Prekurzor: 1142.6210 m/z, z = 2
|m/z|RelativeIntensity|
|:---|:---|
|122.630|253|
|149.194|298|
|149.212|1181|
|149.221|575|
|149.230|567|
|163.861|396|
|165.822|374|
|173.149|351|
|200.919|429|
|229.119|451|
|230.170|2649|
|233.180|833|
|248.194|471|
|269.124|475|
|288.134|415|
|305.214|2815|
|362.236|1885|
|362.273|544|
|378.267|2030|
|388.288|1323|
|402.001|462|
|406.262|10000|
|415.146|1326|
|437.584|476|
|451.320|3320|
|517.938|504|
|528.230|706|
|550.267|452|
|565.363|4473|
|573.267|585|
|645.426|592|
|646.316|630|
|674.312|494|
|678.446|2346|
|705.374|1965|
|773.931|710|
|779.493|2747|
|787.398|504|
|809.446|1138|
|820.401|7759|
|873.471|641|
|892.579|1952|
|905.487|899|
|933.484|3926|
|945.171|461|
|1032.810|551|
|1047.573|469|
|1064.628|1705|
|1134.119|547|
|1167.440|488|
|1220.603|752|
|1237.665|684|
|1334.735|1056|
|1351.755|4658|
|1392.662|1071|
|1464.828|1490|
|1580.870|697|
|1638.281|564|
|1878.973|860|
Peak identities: 451.320 = y1 | 565.363 = y2 | 678.446 = y3 | 779.493 = y4 | 892.579 = y5 | 1064.628 = y7 | 1351.755 = y9 | 1464.828 = y10 | 1878.973 = y14 | 406.262 = b1 | 705.374 = b4 | 820.401 = b5 | 933.484 = b6 | 1220.603 = b8 | 1392.662 = b10 | 1237.665 = y8-NH3 | 1334.735 = y9-NH3 | 378.267 = a1 | 905.487 = a6 | 229.119 = DL internal | 288.134 = PW[Trp->Kynurenin] internal | 415.146 = PSDD internal | 528.230 = PSDDL internal | 573.267 = PW[Trp->Kynurenin]GDL internal | 674.312 = PW[Trp->Kynurenin]GDLT internal | 305.214 = tag ion
Rank 1: [TMTpro]-TPSDDLPW[Trp->Kynurenin]GDLTLNK[TMTpro] (90%)
Modifications: a TMTpro tag on the N-terminus, oxidation to kynurenine on W8 and a TMTpro tag on K15 | Precursor error: +1.3 ppm | Share of listed intensity explained: 73% | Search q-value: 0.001 | Protein: Junctional sarcoplasmic reticulum protein 1 (Jsrp1, Q3MI48) | Residues: 116-130 | Measured neutral mass: 2283.227 Da | Stretches of unproven order: P2-D4, P7-W8, G9-D10

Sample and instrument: Origin (species): Mus musculus. The proteins had been digested by trypsin. Instrument used: Orbitrap Fusion Lumos.